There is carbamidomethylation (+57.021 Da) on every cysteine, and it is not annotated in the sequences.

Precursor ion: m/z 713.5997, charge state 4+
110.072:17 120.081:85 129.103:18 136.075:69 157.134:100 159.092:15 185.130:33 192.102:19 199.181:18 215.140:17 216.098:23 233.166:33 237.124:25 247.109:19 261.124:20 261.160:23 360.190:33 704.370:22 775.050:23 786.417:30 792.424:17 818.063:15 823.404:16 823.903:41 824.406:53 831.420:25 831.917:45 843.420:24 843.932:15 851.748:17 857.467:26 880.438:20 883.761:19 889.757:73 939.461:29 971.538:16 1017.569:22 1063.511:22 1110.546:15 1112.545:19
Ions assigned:
y7	857.467
y19^2	1112.545
y20^3	775.050
y21^3	818.063
y22^3	851.748
y23^3	889.757
b2	185.130
a2	157.134
H immonium	110.072
F immonium	120.081
W immonium	159.092
Top hit: AINTEVVACSVDSQFTHLAWINTPR and a sodium ion in place of a proton (+21.982 Da), position not fixed by the fragments
Match confidence: tentative
Precursor neutral mass: 2850.370 Da

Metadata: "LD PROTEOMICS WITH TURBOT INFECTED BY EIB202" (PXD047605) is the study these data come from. Biological source: Scophthalmus maximus. Sample details: material: liver lipid droplets; time: 48 hours post-injection; treatment: PBS injection (control). Digested with trypsin. The measurements used Q Exactive HF as the mass spectrometer and HCD for fragmentation.